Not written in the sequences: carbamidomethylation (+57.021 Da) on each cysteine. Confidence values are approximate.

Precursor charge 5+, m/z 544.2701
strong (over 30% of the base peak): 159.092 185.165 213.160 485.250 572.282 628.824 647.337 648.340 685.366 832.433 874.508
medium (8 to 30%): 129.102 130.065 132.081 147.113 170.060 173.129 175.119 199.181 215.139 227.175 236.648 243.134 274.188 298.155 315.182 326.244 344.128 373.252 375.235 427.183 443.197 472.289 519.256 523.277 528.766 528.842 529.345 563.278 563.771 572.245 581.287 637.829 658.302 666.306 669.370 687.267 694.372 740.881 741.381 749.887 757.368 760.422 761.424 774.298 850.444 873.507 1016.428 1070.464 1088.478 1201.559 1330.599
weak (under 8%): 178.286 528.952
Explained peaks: 159.092 = immonium W; 175.119 = y1; 199.181 = LL-CO internal; 215.139 = LE-CO internal; 227.175 = LL internal; 236.648 = y4++; 243.134 = LE internal; 274.188 = y2; 298.155 = b2-NH3; 315.182 = b2; 344.128 = PMD internal; 375.235 = y3; 443.197 = PMDV internal; 472.289 = y4; 485.250 = y8-H2O++; 528.766 = y9-H2O++; 572.282 = y10-H2O++; 581.287 = y10++; 628.824 = y11-H2O++; 637.829 = y11++; 658.302 = b5; 669.370 = y6-H2O; 685.366 = y12-H2O++; 687.267 = PMDVED internal; 694.372 = y12++; 749.887 = y13-H2O++; 757.368 = b6; 832.433 = y7-H2O; 850.444 = y7; 1070.464 = b9-H2O; 1088.478 = b9; 1201.559 = b10; 1330.599 = b11
Candidate sequences:
1. WKPMDVEDSLELLSSHYTNPTVR (99%)
Molecular formula: C120H185N31O39S; Monoisotopic mass: 2716.3167 Da; Precursor error: -0.9 ppm; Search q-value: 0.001; Protein's organism: Homo sapiens; Measured neutral mass: 2716.314 Da

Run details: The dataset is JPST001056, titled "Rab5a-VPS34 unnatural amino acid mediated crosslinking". The sample originates from Homo sapiens. The sample: material: SDS-PAGE gel band of crosslinked product (~126 kDa); treatment: crosslinking with Rab5a(Q79L)-GTP carrying BrCO6K at position 84; crosslinking partner: VPS34 alone. Protease: trypsin. Instrument | Orbitrap Fusion Lumos.